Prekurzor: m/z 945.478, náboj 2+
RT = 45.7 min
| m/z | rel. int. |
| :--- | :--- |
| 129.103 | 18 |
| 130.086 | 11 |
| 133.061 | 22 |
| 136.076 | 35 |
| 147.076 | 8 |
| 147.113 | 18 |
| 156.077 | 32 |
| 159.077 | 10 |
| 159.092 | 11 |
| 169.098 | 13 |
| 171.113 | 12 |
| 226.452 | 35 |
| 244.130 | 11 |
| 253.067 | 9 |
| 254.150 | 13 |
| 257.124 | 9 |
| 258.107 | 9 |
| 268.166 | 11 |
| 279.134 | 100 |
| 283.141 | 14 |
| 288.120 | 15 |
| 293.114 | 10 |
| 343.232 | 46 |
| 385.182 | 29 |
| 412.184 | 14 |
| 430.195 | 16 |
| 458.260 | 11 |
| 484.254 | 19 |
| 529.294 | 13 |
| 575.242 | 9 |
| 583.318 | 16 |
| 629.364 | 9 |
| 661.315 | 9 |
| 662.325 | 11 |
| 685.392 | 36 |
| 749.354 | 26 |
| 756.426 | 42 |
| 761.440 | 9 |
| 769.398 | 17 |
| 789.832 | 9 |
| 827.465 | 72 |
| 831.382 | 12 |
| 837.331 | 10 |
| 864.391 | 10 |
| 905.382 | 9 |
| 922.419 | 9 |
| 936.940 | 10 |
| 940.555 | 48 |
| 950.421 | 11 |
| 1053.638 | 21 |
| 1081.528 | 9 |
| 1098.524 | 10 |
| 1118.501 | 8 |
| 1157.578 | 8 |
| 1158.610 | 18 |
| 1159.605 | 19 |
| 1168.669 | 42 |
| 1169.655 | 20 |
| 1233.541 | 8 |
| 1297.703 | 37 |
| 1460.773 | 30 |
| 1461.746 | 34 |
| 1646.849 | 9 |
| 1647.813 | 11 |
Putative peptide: AATGEYEDLLAAGVADPVK
Reliability: very strong
Modifications: none; Elemental formula: C83H132N20O30; Cleavages seen: 13 of 18; Termini: one end was not made by the enzyme; Residues the ladder does not order: A1-T3, G4-E5, G13-V14, P17-V18
Fragment ions:
- 129.103: y(1)-H2O
- 130.086: y(1)-NH3
- 136.076: imm(Y)
- 147.113: y(1)
- 159.077: int. TG
- 171.113: int. VA
- 244.130: b(3)
- 283.141: b(4)-H2O
- 288.120: int. TGE
- 293.114: int. EY
- 343.232: y(3)
- 412.184: b(5)-H2O
- 430.195: b(5)
- 458.260: y(4)
- 529.294: y(5)
- 575.242: b(6)-H2O
- 685.392: y(7)
- 756.426: y(8)
- 827.465: y(9)
- 837.331: b(8)
- 922.419: a(9)
- 940.555: y(10)
- 950.421: b(9)
- 1053.638: y(11)
- 1168.669: y(12)
- 1297.703: y(13)
- 1460.773: y(14)
- 1646.849: y(16)

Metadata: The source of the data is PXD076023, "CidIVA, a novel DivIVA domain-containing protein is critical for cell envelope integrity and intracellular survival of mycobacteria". Sample details: organism: Mycobacterium smegmatis; material: cell lysate immunoprecipitate; treatment: anti-FLAG pull-down; time: 12 h growth. Enzymatic digestion was performed using trypsin. Instrument and fragmentation method: orbitrap, HCD.